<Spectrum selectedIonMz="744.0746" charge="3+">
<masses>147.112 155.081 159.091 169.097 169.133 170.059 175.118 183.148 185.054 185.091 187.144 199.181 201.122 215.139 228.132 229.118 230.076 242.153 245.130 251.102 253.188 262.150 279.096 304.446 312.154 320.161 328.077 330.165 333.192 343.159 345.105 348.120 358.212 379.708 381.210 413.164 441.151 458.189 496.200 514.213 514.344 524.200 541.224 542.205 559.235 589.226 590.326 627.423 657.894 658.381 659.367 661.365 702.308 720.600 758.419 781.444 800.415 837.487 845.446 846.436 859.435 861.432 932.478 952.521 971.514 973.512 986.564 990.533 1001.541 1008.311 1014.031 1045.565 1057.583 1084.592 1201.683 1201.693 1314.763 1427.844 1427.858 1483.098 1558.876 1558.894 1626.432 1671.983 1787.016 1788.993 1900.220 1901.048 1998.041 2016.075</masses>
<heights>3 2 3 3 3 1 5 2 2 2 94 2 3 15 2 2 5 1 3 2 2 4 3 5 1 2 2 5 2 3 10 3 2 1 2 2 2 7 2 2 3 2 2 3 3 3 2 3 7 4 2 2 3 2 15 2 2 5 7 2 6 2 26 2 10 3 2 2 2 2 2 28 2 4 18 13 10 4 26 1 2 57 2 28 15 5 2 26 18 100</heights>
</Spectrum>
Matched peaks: y1 (147.112), a2 (187.144), b2 (215.139), y12(2+) (657.894), y17-NH3(2+) (971.514), y12 (1314.763), y13 (1427.844), y18 (2016.075)
First choice: LTGMERDLVAIEAKLSDLQK
Confidence: low, 40%

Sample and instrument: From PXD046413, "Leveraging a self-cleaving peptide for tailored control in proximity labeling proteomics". Species of origin: Homo sapiens. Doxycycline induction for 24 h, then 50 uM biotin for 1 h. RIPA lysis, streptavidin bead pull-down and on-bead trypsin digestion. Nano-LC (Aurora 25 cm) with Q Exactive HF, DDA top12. Sample details: material: cells; extract: streptavidin pull-down of biotinylated proteins. The peptides come from proteins digested with trypsin. The mass spectrometer was Q Exactive HF. Fragment peaks have been charge-reduced to 1+ wherever their charge could be determined.